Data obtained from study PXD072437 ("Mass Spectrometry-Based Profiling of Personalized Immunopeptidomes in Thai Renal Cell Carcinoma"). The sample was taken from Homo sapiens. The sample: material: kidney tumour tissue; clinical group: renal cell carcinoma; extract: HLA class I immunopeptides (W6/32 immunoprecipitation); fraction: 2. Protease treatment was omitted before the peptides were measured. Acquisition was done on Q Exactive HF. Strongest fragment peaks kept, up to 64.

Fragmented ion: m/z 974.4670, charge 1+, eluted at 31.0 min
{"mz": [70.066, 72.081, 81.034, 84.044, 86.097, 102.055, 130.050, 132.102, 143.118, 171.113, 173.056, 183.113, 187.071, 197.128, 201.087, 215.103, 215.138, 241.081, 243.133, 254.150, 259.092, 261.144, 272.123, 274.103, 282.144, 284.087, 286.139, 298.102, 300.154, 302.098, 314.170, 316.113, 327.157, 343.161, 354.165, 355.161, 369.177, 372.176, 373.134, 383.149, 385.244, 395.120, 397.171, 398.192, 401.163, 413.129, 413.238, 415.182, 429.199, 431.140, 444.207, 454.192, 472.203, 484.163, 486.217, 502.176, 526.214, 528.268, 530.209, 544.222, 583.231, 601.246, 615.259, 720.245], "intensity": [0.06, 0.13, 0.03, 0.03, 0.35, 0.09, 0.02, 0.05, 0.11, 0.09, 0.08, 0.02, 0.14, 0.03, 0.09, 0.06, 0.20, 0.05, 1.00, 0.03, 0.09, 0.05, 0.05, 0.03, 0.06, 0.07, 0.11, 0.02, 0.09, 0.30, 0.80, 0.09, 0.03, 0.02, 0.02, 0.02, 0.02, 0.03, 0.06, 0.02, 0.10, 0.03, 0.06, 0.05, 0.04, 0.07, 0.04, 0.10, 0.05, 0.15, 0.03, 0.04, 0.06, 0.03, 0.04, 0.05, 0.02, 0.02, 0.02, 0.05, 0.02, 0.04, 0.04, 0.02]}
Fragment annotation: 132.10 (y1 +L), 261.14 (y2 +E), 243.13 (b2 +IE), 314.17 (b3 +A), 413.24 (b4 +V), 528.27 (b5 +D), 372.18 (y3-18), 429.20 (y4-18), 544.22 (y5-18), 215.14 (a2), 385.24 (a4), 143.12 (AV-28 internal), 171.11 (AV internal), 173.06 (DG internal), 201.09 (EA internal), 215.10 (VD internal), 241.08 (EE-18 internal), 259.09 (EE internal), 272.12 (VDG internal), 282.14 (EAV-18 internal), 286.14 (AVD internal), 298.10 (GEE-18 internal), 300.15 (EAV internal), 316.11 (GEE internal), 343.16 (AVDG internal), 415.18 (EAVD internal), 431.14 (DGEE internal), 72.08 (imm. V), 84.04 (imm. E-18), 86.10 (imm. L/I), 102.06 (imm. E)
Ranking:
#1 IEAVDGEEL (prob. 95%)
Elemental formula: C41H67N9O18 | Calculated monoisotopic mass: 973.4604 Da | Matched intensity: 73% | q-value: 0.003 | Residues the ladder does not order: I1-E2, G6-E7
Probable co-eluting peptide: EGDVAELEL/1 at m/z 974.47, with 187.07 (b2), 302.10 (b3), 401.16 (b4), 472.20 (b5), 601.25 (b6)